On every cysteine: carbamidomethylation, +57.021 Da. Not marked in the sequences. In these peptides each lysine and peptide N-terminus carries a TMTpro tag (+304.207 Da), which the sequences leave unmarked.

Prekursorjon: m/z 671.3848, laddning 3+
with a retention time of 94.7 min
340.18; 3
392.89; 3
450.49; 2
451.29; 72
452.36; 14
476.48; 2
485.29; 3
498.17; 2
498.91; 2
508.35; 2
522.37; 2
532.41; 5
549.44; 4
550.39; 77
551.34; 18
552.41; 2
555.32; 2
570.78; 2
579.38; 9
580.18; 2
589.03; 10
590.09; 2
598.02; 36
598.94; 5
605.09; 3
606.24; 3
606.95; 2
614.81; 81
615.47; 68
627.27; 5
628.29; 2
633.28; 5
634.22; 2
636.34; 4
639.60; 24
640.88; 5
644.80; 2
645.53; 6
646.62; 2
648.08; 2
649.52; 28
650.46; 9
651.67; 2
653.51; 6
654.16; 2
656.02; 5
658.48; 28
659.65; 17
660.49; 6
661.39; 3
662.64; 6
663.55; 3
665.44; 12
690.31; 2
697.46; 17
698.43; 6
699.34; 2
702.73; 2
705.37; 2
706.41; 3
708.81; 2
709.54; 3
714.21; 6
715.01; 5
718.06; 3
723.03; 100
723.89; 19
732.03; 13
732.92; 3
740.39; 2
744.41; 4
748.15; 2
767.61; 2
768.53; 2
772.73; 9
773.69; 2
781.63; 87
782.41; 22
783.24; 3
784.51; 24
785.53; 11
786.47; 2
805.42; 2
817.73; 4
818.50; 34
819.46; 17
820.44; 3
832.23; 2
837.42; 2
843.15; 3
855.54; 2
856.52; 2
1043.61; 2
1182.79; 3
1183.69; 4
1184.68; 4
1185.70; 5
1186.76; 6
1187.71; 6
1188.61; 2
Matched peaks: y1 at 451.29 | y2 at 550.39 | y3 at 697.46 | y4 at 784.51 | y5 at 855.54 | y6++ at 485.29 | y7++ at 549.44 | y8++ at 598.02 | b5 at 818.50 | b7 at 1043.61 | b8++ at 579.38 | b9++ at 614.81 | b10++ at 658.48 | b12++ at 781.63 | y8-H2O++ at 589.03 | b10-H2O++ at 649.52 | b11-H2O++ at 723.03 | b11++ or y11-H2O++ at 732.03 | precursor-H2O+++ at 665.44 | y1 13C at 452.36 | y2 13C at 551.34 | y3 13C at 698.43 | y4 13C at 785.53 | b5 13C at 819.46
First choice: QVTGQPQNASFVK (prob. 99%)
Modified residues: only the fixed ones; Precursor mass error: -1.1 ppm; Backbone bonds with an ion: 8 of 12; Protein match: Torsin-1A-interacting protein 1 (TOR1AIP1, Q5JTV8); Position in protein: 322-334; Organism: Homo sapiens

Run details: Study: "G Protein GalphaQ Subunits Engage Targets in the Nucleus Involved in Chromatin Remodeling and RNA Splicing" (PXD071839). Organism of origin: Homo sapiens. Protein cleavage by trypsin. These are CID spectra acquired on Orbitrap Fusion. Fragment tolerance: 0.5 m/z.